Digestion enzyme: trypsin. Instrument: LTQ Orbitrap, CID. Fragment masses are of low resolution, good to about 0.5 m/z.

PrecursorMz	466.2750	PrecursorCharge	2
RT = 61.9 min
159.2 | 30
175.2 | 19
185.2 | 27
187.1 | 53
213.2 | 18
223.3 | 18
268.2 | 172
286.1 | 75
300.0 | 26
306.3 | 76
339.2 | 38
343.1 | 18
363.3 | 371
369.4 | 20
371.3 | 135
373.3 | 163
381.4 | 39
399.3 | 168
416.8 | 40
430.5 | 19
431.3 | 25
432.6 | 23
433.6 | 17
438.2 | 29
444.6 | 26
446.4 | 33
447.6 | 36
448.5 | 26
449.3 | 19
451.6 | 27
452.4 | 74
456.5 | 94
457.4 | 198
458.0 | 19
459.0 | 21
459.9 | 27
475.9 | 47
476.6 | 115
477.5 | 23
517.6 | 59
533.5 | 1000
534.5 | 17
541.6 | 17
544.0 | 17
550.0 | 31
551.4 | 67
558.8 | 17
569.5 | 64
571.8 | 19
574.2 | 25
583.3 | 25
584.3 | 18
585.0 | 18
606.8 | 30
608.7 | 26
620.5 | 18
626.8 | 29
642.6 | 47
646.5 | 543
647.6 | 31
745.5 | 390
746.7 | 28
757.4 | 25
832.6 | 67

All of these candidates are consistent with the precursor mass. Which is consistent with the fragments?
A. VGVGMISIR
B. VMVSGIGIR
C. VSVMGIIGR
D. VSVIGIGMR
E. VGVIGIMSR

D, sequence VSVIGIGMR. Matched b and y ion counts: 5 for A, 5 for B, 10 for C, 17 for D and 5 for E.

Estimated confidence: 0.99
Assigned peaks:
a2: 159.2
b2: 187.1
b3-H2O: 268.2
y2: 306.3
y3: 363.3
a4: 371.3
y7(2+): 373.3
b4-H2O: 381.4
b4: 399.3
b5: 456.5
prec-H2O(2+): 457.4
y4: 476.6
y4 isotope: 477.5
y5: 533.5
y5 isotope: 534.5
b6-H2O: 551.4
b6: 569.5
y6: 646.5
y6 isotope: 647.6
y7: 745.5
y7 isotope: 746.7
b8: 757.4
y8: 832.6